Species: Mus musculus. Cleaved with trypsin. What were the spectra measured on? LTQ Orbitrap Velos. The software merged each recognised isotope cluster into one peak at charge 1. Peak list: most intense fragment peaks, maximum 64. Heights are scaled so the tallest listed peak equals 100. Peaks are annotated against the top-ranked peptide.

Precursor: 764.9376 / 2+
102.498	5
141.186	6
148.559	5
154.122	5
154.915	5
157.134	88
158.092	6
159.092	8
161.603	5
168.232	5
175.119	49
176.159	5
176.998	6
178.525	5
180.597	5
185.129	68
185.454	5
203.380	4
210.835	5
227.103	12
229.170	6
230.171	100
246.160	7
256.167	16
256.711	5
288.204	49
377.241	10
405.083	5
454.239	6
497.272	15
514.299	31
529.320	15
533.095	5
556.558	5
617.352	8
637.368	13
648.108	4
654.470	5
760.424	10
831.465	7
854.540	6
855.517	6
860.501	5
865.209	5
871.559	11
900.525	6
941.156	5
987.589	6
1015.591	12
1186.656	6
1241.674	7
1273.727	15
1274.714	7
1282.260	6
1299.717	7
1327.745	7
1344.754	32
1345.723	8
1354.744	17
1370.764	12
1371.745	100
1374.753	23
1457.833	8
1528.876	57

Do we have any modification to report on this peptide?
Yes. To be listed: a TMT 6/10/11-plex tag on K7.

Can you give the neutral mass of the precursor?
1527.861 Da [(m/z − 1.00728) × 2].

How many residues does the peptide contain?
Length: 11 residues.

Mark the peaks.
[(230.171, "cleaved tag"), (157.134, "a2"), (185.129, "b2"), (1528.876, "precursor"), (175.119, "y1"), (288.204, "y2"), (1344.754, "y9"), (514.299, "y4"), (1354.744, "b10"), (256.167, "b3"), (1273.727, "y8"), (497.272, "y4-NH3"), (529.320, "y6²⁺"), (637.368, "y8²⁺"), (227.103, "int PE"), (1015.591, "b7"), (871.559, "y5"), (760.424, "int SEWK(tmt)"), (159.092, "W immonium"), (1457.833, "y10"), (1241.674, "b9"), (1327.745, "y9-NH3"), (854.540, "y5-NH3"), (158.092, "y1-NH3"), (987.589, "a7")]

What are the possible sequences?
ALASEWK(tmt)PEIR (firm)

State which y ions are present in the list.
y1, y2, y4, y5, y6, y8, y9 and y10.

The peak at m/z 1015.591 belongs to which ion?
The ion b7 gives the peak at m/z 1015.591; it corresponds to the first 7 residues (ALASEWK), charge 1+.

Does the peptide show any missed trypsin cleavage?
None were missed.